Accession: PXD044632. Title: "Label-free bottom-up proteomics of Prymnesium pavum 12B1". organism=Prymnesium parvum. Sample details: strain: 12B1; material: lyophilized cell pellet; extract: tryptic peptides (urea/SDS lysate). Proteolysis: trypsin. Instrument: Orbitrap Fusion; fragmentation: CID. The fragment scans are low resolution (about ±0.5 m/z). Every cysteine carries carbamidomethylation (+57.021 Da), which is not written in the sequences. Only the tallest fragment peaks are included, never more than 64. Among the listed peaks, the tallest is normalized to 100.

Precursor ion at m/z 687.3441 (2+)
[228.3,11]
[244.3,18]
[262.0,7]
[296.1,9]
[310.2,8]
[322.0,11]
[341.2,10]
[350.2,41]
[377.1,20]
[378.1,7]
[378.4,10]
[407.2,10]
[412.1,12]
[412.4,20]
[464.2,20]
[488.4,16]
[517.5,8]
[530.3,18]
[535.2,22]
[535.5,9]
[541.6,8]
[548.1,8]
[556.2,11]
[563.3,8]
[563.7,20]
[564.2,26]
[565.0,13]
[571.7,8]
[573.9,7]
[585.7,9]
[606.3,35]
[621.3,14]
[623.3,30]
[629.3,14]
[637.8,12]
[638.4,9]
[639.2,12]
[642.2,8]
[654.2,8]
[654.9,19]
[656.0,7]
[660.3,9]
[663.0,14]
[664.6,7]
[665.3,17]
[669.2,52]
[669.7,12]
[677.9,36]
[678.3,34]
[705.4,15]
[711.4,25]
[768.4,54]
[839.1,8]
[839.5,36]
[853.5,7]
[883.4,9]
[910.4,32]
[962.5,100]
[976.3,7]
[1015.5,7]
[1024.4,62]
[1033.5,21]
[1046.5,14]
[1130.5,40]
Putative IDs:
1. AGVIAPCSCTIPK (98%)
Modified residues: only the fixed ones | Formula: C58H100N16O18S2 | Monoisotopic mass: 1372.6843 Da | Precursor error: -7.7 ppm | Intensity explained: 32% | Bond coverage: 6 of 12 | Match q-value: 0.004 | Order not fixed by the main ion series: A1-G2, P6-C7, S8-I11, P12-K13
Peak labels:
[228.3,11] (b3)
[244.3,18] (y2)
[262.0,7] (n/a)
[296.1,9] (n/a)
[310.2,8] (n/a)
[322.0,11] (n/a)
[341.2,10] (b4)
[350.2,41] (n/a)
[377.1,20] (n/a)
[378.1,7] (n/a)
[378.4,10] (n/a)
[407.2,10] (n/a)
[412.1,12] (n/a)
[412.4,20] (b5)
[464.2,20] (n/a)
[488.4,16] (n/a)
[517.5,8] (y9++)
[530.3,18] (n/a)
[535.2,22] (n/a)
[535.5,9] (n/a)
[541.6,8] (n/a)
[548.1,8] (n/a)
[556.2,11] (n/a)
[563.3,8] (n/a)
[563.7,20] (n/a)
[564.2,26] (n/a)
[565.0,13] (n/a)
[571.7,8] (n/a)
[573.9,7] (y10++)
[585.7,9] (n/a)
[606.3,35] (n/a)
[621.3,14] (n/a)
[623.3,30] (y11++)
[629.3,14] (n/a)
[637.8,12] (n/a)
[638.4,9] (n/a)
[639.2,12] (n/a)
[642.2,8] (n/a)
[654.2,8] (n/a)
[654.9,19] (n/a)
[656.0,7] (n/a)
[660.3,9] (n/a)
[663.0,14] (n/a)
[664.6,7] (n/a)
[665.3,17] (n/a)
[669.2,52] (b7)
[669.7,12] (n/a)
[677.9,36] (parent-H2O++)
[678.3,34] (n/a)
[705.4,15] (y6)
[711.4,25] (n/a)
[768.4,54] (n/a)
[839.1,8] (n/a)
[839.5,36] (n/a)
[853.5,7] (n/a)
[883.4,9] (n/a)
[910.4,32] (n/a)
[962.5,100] (y8)
[976.3,7] (n/a)
[1015.5,7] (y9-H2O)
[1024.4,62] (n/a)
[1033.5,21] (y9)
[1046.5,14] (n/a)
[1130.5,40] (b11)